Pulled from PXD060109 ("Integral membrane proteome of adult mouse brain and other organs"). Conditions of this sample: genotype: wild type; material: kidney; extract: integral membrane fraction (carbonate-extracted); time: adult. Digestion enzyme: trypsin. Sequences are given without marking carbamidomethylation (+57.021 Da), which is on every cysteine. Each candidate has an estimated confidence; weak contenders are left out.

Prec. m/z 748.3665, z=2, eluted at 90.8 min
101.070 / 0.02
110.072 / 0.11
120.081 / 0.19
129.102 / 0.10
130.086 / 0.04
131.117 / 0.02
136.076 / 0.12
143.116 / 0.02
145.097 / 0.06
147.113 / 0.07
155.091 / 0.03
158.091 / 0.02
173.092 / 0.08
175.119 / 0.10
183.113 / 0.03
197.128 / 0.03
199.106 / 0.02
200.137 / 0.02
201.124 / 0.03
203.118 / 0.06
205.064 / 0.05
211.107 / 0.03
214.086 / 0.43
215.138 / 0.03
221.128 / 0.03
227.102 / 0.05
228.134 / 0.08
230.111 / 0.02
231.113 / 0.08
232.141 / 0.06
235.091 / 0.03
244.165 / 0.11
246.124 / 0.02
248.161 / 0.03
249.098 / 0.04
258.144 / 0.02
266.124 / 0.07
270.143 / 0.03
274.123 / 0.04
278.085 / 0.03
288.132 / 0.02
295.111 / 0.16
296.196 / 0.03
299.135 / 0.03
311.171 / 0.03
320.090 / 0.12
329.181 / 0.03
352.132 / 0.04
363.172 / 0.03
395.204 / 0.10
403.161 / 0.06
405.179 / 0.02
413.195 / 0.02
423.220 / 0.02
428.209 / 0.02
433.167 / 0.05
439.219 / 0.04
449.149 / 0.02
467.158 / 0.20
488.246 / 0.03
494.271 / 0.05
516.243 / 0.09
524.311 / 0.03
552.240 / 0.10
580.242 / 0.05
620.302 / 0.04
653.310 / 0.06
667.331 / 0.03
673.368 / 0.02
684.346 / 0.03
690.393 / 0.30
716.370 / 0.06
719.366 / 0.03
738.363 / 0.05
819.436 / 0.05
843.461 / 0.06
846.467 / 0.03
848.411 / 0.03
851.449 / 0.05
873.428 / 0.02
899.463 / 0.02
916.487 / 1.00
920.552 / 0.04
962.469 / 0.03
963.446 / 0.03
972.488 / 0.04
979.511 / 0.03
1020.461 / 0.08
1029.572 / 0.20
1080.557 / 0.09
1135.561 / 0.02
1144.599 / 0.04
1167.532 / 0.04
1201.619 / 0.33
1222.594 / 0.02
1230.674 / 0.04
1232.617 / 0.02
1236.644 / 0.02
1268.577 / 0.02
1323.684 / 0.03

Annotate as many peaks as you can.
175.119 y1 +R, 232.141 y2 +G, 395.204 y3 +Y, 494.271 y4 +V, 690.393 y6 +PV, 819.436 y7 +E, 916.487 y8 +P, 1029.572 y9 +L, 1144.599 y10 +D, 1201.619 y11 +G, 295.111 b2 +FM(ox), 352.132 b3 +G, 467.158 b4 +D, 580.242 b5 +L, 158.091 y1-NH3, 673.368 y6-NH3, 899.463 y8-NH3, 231.113 b2-CH4SO, 288.132 b3-CH4SO, 403.161 b4-CH4SO, 449.149 b4-H2O, 516.243 b5-CH4SO, 716.370 prec-CH4SO^2, 197.128 internal PV, 199.106 internal PE-CO, 205.064 internal M(ox)G, 227.102 internal PE, 296.196 internal PVV, 320.090 internal M(ox)GD, 120.081 immonium F, 136.076 immonium Y

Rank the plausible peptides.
{"FM(ox)GDLPEPVVYGR": "confident"}

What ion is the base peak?
The peak at m/z 916.487 is assigned to y8, which represents the last 8 residues (PEPVVYGR), charge 1+.

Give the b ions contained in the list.
b2, b3, b4 and b5.

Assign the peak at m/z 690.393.
m/z 690.393 is identified as y6, representing the last 6 residues (PVVYGR), charge 1+.

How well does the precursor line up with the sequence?
Theoretical m/z = 748.3661, thus error = +0.5 ppm.